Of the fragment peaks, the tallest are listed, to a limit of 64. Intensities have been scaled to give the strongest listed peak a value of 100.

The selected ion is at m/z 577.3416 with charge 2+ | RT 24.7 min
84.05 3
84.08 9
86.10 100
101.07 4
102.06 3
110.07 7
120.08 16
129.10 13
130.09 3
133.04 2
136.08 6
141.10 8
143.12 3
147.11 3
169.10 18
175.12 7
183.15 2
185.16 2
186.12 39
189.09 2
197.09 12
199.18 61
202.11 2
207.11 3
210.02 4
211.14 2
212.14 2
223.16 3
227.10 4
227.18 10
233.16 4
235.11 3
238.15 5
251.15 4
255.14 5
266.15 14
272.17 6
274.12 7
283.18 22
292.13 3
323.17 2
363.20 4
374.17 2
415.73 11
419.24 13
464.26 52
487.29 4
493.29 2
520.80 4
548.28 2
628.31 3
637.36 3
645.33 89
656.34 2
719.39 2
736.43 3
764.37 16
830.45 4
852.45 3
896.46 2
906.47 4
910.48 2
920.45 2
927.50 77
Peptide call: IIPK(cam)PEFPR, high
Mods: carbamidomethylation on K4; Backbone bonds with an ion: 8 of 8; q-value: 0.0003; Species: Homo sapiens; Measured neutral mass: 1152.669 Da; Order not shown by the fragments: none
Fragment assignments: immonium E-H2O = 84.05; immonium L/I = 86.10; immonium E = 102.06; immonium F = 120.08; y1+ = 175.12; internal IP-CO = 183.15; a2+ = 199.18; internal IP = 211.14; internal PE = 227.10; b2+ = 227.18; y2-NH3+ = 255.14; y2+ = 272.17; internal PK(cam) = 283.18; y5++ = 323.17; internal PEF = 374.17; y6++ = 415.73; y3+ = 419.24; y7++ = 464.26; y8++ = 520.80; y4+ = 548.28; y5-NH3+ = 628.31; y5+ = 645.33; internal PK(cam)PEF = 656.34; y6+ = 830.45; y7-NH3+ = 910.48; y7+ = 927.50

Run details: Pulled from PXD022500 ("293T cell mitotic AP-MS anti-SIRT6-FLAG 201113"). Source species: Homo sapiens. Recorded for this sample: strain: HEK293T; material: cells; treatment: paclitaxel (mitotic arrest); time: mitosis; medium: DMEM with 10% fetal bovine serum; extract: anti-FLAG immunoprecipitation, in-gel digest. Digestion enzyme: trypsin. Spectra were recorded on Q Exactive HF using HCD fragmentation.